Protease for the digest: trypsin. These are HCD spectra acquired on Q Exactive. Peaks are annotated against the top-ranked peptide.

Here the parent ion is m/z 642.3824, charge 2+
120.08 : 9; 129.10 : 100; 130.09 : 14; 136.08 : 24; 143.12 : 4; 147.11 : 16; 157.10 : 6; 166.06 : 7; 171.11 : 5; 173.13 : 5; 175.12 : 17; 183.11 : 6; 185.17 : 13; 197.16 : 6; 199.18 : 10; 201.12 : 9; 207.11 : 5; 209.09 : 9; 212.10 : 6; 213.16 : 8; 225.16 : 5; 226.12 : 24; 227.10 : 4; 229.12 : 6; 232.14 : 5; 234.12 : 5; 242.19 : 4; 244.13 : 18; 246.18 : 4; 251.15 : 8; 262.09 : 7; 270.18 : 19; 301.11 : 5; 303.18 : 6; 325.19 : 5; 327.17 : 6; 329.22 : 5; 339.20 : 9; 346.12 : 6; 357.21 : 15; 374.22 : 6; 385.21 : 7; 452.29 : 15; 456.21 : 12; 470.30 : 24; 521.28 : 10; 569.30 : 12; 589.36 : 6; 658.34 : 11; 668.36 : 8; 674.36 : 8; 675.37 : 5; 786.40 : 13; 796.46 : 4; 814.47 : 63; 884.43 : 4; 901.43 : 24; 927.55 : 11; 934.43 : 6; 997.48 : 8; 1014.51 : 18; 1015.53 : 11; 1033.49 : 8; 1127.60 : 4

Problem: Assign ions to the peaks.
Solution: {"y1 +K": 147.11, "y2 +V": 246.18, "y5 +TEL": 589.36, "y7 +PQ": 814.47, "y8 +L": 927.55, "b2 +ID": 229.12, "b3 +K": 357.21, "b4 +L": 470.30, "b7 +PQT": 796.46, "y1-H2O": 129.10, "y1-NH3": 130.09, "b3-H2O": 339.20, "b4-H2O": 452.29, "a2": 201.12, "a3": 329.22, "int(PQT)": 327.17, "int(PQTE)": 456.21, "int(PQTEL)": 569.30, "int(PQTELV)": 668.36}

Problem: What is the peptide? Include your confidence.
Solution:
* IDKLPQTELVK - high, 99%

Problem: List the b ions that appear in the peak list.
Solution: b2, b3, b4 and b7.